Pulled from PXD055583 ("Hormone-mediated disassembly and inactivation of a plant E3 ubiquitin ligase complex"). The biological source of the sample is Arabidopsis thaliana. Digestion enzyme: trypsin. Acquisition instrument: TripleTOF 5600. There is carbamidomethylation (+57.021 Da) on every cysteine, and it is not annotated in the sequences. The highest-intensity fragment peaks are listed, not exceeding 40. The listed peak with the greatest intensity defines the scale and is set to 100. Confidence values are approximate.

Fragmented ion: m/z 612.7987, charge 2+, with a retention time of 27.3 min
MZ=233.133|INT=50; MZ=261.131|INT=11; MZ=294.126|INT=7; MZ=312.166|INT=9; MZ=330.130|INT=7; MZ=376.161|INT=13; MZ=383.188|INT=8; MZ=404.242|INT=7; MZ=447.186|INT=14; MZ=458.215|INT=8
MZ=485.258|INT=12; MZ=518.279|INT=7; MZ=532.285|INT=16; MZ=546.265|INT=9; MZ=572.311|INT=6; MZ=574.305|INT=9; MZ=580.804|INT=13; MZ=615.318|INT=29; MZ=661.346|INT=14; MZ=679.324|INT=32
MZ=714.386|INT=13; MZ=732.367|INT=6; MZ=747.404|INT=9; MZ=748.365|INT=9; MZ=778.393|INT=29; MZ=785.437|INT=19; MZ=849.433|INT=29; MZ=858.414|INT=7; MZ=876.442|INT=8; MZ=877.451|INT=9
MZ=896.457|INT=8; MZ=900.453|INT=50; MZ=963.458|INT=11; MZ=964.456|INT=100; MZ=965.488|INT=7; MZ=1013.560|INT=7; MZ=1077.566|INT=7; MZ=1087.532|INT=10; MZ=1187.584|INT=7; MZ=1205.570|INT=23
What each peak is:
mz,ion
233.133,a2
261.131,b2
376.161,b3
447.186,b4
532.285,y5
546.265,b5
679.324,y6
778.393,y7
785.437,y8-CH4SO
849.433,y8
964.456,y9
What it could be: {"M[Oxidation]IDAVM[Oxidation]QSAAR": "confident"}
Monoisotopic mass: 1223.5638 Da | Mass error: +15.5 ppm | Share of listed intensity explained: 50% | Bonds covered: 5 of 10 | Residues whose order the peaks leave open: M1-I2, Q7-R11